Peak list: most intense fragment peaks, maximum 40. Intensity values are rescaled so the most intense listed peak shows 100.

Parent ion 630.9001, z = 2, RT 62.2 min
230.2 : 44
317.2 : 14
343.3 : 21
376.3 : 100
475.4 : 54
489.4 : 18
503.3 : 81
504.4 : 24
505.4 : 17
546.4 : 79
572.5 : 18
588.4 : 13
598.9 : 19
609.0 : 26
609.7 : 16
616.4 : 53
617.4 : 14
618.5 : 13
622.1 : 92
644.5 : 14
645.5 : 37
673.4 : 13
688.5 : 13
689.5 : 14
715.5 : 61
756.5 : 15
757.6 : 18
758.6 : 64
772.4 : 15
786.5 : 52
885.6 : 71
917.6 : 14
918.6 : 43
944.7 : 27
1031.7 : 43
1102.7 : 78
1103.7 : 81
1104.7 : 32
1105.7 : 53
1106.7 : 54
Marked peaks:
b1 317.2
y1 376.3
y2 475.4
b3 503.3
b3 M+1 504.4
y3 546.4
a4 588.4
b4 616.4
b4 M+1 617.4
precursor-H2O^2+ 622.1
y4 645.5
b5 715.5
y5 758.6
b6 786.5
b7 885.6
y7 944.7
Proposed peptide: (+229.16)-SGELVAVK(+229.16)
Probability correct: 0.99
Modifications: a TMT 6/10/11-plex tag on the N-terminus and a TMT 6/10/11-plex tag on K8 | Calculated mass: 1259.7855 Da | Precursor error: +0.1 ppm | Bond coverage: 6 of 7 | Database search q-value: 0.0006 | Taxon: Homo sapiens

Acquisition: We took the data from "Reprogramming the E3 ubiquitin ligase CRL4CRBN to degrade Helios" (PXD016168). Species: Homo sapiens. Sample conditions: run type: fraction series; strain: Jurkat; material: cells; health: T-cell acute lymphoblastic leukemia cell line; time: 4 hours; tmt channels: vehicle (DMSO) x3, ALV1 1 µM, ALV2 1 µM; fraction: 24. The protease used was trypsin. These are CID spectra acquired on Orbitrap Fusion Lumos. Fragment tolerance: 0.5 m/z.